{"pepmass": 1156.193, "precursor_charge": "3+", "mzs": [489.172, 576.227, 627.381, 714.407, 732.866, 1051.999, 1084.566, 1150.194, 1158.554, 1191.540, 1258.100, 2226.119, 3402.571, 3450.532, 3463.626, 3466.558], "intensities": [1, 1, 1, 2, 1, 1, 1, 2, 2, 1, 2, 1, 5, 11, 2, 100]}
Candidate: [+26.0157]-M[+15.9949]EWNYDAQVNAQQWADKC[+57.0215]TFSHSPIELR (0.35)
Observed mass: 3465.557 Da
Interpreted peaks: b3 489.172; y5 627.381; y6 714.407; y17^2+ 1051.999; y21^2+ 1258.100

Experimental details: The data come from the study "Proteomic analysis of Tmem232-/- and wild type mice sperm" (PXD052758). In terms of species, the sample is from Mus musculus. Conditions of this sample: material: sperm from caudal epididymis; time: 8 weeks old; multiplexed genotypes: Tmem232 knockout and wild type. The digesting enzyme was trypsin. For these measurements the instrument was timsTOF Pro. Where isotope peaks gave a fragment's charge, it was converted to its singly charged m/z.